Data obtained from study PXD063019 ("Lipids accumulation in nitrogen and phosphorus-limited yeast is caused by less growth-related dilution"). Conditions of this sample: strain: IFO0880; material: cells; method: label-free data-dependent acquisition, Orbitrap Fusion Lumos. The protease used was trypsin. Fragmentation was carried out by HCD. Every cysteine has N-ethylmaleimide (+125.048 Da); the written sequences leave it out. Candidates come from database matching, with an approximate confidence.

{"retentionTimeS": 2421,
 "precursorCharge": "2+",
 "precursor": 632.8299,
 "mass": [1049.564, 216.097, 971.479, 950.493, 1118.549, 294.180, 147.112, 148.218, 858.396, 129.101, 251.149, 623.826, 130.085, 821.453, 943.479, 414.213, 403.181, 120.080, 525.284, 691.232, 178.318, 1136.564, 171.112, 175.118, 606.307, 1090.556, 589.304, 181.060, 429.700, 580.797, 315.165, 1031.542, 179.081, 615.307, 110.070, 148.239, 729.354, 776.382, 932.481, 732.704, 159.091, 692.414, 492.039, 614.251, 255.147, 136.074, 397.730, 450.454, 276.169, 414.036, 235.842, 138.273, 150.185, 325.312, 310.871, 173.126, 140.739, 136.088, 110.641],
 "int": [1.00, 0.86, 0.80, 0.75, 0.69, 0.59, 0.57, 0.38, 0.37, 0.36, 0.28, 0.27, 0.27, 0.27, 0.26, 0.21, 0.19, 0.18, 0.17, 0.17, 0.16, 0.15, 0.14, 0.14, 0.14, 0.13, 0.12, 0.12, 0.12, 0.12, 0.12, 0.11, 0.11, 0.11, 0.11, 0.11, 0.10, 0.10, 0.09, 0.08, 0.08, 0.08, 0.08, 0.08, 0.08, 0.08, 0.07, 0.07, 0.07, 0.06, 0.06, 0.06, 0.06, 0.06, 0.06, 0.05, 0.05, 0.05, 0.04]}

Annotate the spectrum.
147.112 → y1
294.180 → y2
692.414 → y5
821.453 → y6
950.493 → y7
1049.564 → y8
525.284 → y8^2
589.304 → y9^2
216.097 → b2
315.165 → b3
729.354 → b6
858.396 → b7
429.700 → b7^2
971.479 → b8
1118.549 → b9
129.101 → y1-18
130.085 → y1-17
276.169 → y2-18
932.481 → y7-18
1031.542 → y8-18
580.797 → y9-17^2
943.479 → a8
1090.556 → a9
623.826 → parent-18^2
120.080 → F immonium

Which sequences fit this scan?
SQVEEREIFK
Match probability: 99%
Alternatives: none in contention

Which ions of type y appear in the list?
y1, y2, y5, y6, y7, y8 and y9.